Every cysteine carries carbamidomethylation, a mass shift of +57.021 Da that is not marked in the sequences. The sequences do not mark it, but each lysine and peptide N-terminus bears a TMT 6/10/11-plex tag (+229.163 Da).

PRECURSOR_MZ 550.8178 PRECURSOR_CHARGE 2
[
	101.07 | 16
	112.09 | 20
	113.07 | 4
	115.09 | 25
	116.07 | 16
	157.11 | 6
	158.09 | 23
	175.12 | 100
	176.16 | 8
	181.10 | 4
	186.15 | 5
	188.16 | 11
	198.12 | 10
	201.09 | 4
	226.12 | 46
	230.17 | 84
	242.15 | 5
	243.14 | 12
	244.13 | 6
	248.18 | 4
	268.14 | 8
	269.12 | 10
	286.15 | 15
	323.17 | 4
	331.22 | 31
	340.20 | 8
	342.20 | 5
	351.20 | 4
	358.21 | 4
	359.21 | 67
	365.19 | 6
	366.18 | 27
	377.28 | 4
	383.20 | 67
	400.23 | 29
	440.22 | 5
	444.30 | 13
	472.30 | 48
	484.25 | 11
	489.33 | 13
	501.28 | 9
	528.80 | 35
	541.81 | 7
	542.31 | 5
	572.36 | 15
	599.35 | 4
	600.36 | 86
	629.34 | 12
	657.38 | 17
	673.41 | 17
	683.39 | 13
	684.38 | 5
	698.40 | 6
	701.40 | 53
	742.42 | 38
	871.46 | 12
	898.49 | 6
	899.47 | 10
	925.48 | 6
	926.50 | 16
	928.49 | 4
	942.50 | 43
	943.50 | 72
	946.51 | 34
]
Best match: ELQTPQR
Estimated confidence: 98%
Mods: only the fixed ones
Molecular formula: C44[13C]4H82N13[15N]O15
Monoisotopic mass: 1099.6189 Da
Mass error: +2.0 ppm
Explained intensity: 64%
Cleavages seen: 5 of 6
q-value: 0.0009
Protein: Complement C3 (C3, A0A8C0NYP3)
Location: 699-705
Organism: Canis lupus
Measured neutral mass: 1099.621 Da
Peak annotations:
101.07  Imm-Q
112.09  Imm-R-NH3
157.11  y1-H2O
158.09  y1-NH3
175.12  y1
198.12  internal PQ-CO
226.12  internal PQ
230.17  whole tag
242.15  internal LQ
286.15  y2-NH3
331.22  a1
359.21  b1
383.20  y3-NH3
400.23  y3
444.30  a2
472.30  b2
484.25  y4-NH3
501.28  y4
541.81  precursor-H2O++
542.31  precursor-NH3++
572.36  a3
600.36  b3
629.34  y5
673.41  a4
683.39  b4-H2O
701.40  b4
742.42  y6

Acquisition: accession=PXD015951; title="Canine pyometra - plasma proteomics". The sample derives from Canis lupus familiaris. enzyme=trypsin. The instrument was Q Exactive Plus.